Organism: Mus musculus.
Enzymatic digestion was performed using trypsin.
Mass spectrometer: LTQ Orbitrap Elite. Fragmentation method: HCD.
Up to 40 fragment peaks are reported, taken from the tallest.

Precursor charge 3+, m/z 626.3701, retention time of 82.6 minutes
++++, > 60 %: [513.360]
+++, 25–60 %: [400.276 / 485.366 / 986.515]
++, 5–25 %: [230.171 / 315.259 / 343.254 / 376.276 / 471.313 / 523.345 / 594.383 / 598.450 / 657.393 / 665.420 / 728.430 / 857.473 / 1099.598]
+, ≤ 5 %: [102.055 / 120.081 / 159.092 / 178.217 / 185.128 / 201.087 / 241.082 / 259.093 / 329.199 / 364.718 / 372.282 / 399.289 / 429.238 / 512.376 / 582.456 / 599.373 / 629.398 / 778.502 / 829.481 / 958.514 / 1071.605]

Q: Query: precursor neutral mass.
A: 1876.088 Da = 3 × (m/z − 1.00728).

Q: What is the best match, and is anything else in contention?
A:
  (tmt)-IQWAEELIAAFK(tmt) 0.99

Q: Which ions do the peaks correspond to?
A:
- 102.055: imm(E)
- 120.081: imm(F)
- 159.092: imm(W)
- 230.171: tag ion
- 315.259: a1
- 343.254: b1
- 376.276: y1
- 471.313: b2
- 523.345: y2
- 594.383: y3
- 629.398: a3
- 657.393: b3
- 665.420: y4
- 728.430: b4
- 778.502: y5
- 829.481: a5
- 857.473: b5
- 958.514: a6
- 986.515: b6
- 1071.605: a7
- 1099.598: b7

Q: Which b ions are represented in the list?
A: b1, b2, b3, b4, b5, b6 and b7.